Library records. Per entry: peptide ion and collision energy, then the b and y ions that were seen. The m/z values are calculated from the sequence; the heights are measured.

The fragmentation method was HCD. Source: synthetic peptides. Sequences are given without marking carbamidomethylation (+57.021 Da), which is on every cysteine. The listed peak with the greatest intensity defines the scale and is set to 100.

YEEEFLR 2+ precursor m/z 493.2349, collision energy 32
#1 175.119(23) [y1]
#2 288.203(11) [y2]
#3 293.113(30) [b2]
#4 422.156(2) [b3]
#5 435.271(26) [y3]
#6 564.314(28) [y4]
#7 693.357(100) [y5]
#8 822.399(46) [y6]

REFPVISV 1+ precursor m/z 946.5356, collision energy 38
#1 205.118(24) [y2]
#2 286.151(100) [b2]
#3 318.202(15) [y3]
#4 433.219(46) [b3]
#5 514.324(24) [y5]
#6 530.272(10) [b4]
#7 629.341(27) [b5]
#8 661.392(7) [y6]
#9 742.425(27) [b6]
#10 829.457(34) [b7]

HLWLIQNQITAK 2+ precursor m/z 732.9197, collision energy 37
#1 147.113(20) [y1]
#2 218.150(13) [y2]
#3 251.150(100) [b2]
#4 319.198(22) [y3]
#5 432.282(9) [y4]
#6 437.230(22) [b3]
#7 550.314(28) [b4]
#8 560.340(3) [y5]
#9 663.398(17) [b5]
#10 674.383(10) [y6]
#11 791.456(4) [b6]
#12 802.442(11) [y7]
#13 915.526(11) [y8]
#14 1028.610(9) [y9]
#15 1214.689(10) [y10]

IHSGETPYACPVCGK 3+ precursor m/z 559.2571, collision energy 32
#1 147.113(11) [y1]
#2 204.134(7) [y2]
#3 251.150(15) [b2]
#4 280.647(8) [y5++]
#5 338.182(5) [b3]
#6 360.662(12) [y6++]
#7 361.677(11) [b7++]
#8 364.165(40) [y3]
#9 443.209(5) [b8++]
#10 463.233(9) [y4]
#11 524.246(12) [b5]
#12 526.239(7) [y9++]
#13 560.286(100) [y5]
#14 625.294(42) [b6]
#15 720.317(32) [y6]
#16 765.329(11) [b14++]
#17 791.354(31) [y7]
#18 885.410(17) [b8]
#19 954.417(13) [y8]
#20 956.447(13) [b9]
#21 1051.470(2) [y9]

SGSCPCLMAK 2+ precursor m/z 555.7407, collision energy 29
#1 145.061(9) [b2]
#2 147.113(8) [y1]
#3 218.150(8) [y2]
#4 232.093(6) [b3]
#5 349.190(7) [y3]
#6 360.183(6) [y6++]
#7 392.123(2) [b4]
#8 440.198(12) [y7++]
#9 462.274(6) [y4]
#10 622.305(5) [y5]
#11 719.358(100) [y6]
#12 879.389(13) [y7]
#13 966.421(6) [y8]